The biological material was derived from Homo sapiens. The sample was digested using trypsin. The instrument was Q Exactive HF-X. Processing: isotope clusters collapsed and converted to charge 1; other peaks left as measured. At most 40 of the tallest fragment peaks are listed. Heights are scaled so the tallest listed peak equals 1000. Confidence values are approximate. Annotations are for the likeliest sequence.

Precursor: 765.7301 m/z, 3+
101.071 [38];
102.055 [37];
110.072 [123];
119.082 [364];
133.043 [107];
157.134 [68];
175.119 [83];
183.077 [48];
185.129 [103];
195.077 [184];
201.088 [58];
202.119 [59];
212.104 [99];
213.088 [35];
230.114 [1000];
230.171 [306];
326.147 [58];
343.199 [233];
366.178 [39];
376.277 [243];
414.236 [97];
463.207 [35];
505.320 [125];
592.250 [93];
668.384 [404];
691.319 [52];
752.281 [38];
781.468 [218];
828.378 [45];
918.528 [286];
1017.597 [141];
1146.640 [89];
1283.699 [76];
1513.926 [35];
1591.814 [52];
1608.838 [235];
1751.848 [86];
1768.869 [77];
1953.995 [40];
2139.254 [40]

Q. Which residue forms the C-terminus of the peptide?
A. That is lysine (K).

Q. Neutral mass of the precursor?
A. The neutral mass is 2294.168 Da, from (m/z − 1.00728) × 3.

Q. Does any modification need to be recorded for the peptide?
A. Yes, the following: carbamidomethylation on C6 and a TMT 6/10/11-plex tag on K17.

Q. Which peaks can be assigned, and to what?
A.
| m/z | ion |
|---|---|
| 230.114 | b_2 |
| 668.384 | y_3 |
| 230.171 | tag ion |
| 918.528 | y_5 |
| 376.277 | y_1 |
| 1608.838 | y_11 |
| 343.199 | b_3 |
| 781.468 | y_4 |
| 1017.597 | y_6 |
| 505.320 | y_2 |
| 110.072 | immonium H |
| 133.043 | immonium C(cam) |
| 185.129 | internal IA |
| 212.104 | b_2-H2O |
| 414.236 | b_4 |
| 592.250 | internal PNNHE |
| 1146.640 | y_7 |
| 1751.848 | y_12-NH3 |
| 1768.869 | y_12 |
| 1283.699 | y_8 |
| 157.134 | internal IA-CO |
| 202.119 | a_2 |
| 326.147 | internal PNN |
| 1591.814 | y_11-NH3 |
| 691.319 | internal PNNHEV |
| 366.178 | internal HEV |
| 101.071 | immonium Q |
| 102.055 | immonium E |
| 463.207 | internal PNNH |
| 213.088 | b_2-NH3 |

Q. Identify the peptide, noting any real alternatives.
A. TQIAIC[Carbamidomethyl]PNNHEVHIYEK[TMT6plex]
Conf.: firm

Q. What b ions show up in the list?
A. b2, b3 and b4.

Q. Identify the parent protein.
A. Actin-related protein 2/3 complex subunit 1B (ARPC1B, O15143), residues 21 to 37.

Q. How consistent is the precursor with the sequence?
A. Error +0.2 ppm vs. calculated m/z 765.7300.